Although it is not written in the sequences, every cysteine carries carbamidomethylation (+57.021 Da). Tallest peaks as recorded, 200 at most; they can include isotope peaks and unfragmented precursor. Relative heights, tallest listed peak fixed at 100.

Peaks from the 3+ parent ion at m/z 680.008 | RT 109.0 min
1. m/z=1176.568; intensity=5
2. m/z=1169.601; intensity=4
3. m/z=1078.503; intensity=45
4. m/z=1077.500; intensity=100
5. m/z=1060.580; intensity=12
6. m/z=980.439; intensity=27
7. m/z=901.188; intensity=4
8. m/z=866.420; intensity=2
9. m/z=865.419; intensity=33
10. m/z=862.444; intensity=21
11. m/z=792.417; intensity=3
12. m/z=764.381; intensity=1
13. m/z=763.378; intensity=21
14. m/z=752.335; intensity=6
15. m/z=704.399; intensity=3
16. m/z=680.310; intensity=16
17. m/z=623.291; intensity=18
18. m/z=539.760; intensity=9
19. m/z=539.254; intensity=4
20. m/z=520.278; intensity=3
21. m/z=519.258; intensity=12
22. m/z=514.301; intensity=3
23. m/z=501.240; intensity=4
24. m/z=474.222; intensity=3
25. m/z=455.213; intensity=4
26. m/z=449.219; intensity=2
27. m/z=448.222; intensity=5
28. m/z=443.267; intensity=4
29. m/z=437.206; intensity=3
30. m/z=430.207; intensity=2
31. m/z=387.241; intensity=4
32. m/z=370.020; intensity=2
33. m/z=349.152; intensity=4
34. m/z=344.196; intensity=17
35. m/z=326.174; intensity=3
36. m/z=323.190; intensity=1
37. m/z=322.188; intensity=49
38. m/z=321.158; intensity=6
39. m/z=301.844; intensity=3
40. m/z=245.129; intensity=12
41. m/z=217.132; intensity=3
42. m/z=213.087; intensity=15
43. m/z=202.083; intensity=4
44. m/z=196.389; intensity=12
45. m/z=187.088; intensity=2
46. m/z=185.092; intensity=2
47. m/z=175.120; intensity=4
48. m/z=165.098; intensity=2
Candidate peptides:
1. SGGFVAPFVVPDLEWDFR (confidence 99%)
Chemical formula: C98H136N22O26
Calculated mass: 2036.9996 Da
Backbone bonds with an ion: 14 of 17
Organism: Sordaria macrospora
Precursor neutral mass: 2037.002 Da
Peptide ends: one end was not made by the enzyme
Stretches of unproven order: S1-G3, P7-F8
Peak assignments:
y1+: 175.120
PD-CO internal: 185.092
b3+: 202.083
PD internal: 213.087
PF-CO internal: 217.132
PF internal: 245.129
a4+: 321.158
y2+: 322.188
y2+ isotope: 323.190
PDL internal: 326.174
PFV internal: 344.196
b4+: 349.152
b5-H2O+: 430.207
y3+: 437.206
PFVV internal: 443.267
b5+: 448.222
PDLE internal: 455.213
b6-H2O+: 501.240
b6+: 519.258
y8++: 539.254
y4+: 623.291
y5+: 752.335
b8+: 763.378
b8+ isotope: 764.381
b9+: 862.444
y6+: 865.419
y6+ isotope: 866.420
y7+: 980.439
y8+: 1077.500
y8+ isotope: 1078.503
y9+: 1176.568

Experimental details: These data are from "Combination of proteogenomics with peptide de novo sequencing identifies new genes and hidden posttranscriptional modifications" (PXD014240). In terms of species, the sample is from Sordaria macrospora. The sample: strain: R19027 (wild type); genotype: wild type; genome: PRJNA391581; material: mycelium; time: 7 days; medium: BMM liquid medium; method: trypsin digestion, pH 8. The protease used was trypsin.